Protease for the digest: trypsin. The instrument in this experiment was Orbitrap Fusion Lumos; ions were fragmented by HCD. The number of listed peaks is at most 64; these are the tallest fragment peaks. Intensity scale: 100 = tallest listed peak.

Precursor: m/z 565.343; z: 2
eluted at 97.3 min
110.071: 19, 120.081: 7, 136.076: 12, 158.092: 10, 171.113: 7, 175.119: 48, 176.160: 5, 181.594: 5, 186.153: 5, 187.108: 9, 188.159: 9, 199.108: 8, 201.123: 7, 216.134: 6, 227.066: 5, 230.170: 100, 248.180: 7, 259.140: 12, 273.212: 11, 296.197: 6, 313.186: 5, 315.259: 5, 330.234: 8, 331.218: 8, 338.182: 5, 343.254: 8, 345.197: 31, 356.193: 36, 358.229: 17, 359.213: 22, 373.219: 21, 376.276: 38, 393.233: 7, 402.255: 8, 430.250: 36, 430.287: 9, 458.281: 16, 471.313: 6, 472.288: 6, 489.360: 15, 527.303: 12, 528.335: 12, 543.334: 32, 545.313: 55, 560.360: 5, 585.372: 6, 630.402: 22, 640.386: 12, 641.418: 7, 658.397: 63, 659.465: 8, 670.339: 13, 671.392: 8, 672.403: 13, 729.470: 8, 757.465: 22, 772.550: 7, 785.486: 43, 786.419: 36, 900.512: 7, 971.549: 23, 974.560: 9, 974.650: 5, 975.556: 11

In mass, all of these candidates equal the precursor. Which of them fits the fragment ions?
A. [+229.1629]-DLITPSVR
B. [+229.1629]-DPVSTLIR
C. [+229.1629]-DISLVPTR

C, sequence [+229.1629]-DISLVPTR. b and y ion matches: 5 for A, 3 for B and 11 for C.

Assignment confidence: very strong
Marked peaks: 158.092 (y1-NH3) | 171.113 (int PT-CO) | 175.119 (y1) | 199.108 (int PT) | 201.123 (int IS) | 230.170 (cleaved tag) | 259.140 (y2-NH3) | 345.197 (b1) | 356.193 (y3-NH3) | 373.219 (y3) | 430.287 (a2) | 458.281 (b2) | 472.288 (y4) | 527.303 (b3-H2O) | 545.313 (b3) | 585.372 (y5) | 630.402 (a4) | 640.386 (b4-H2O) | 658.397 (b4) | 672.403 (y6) | 729.470 (a5) | 757.465 (b5) | 785.486 (y7)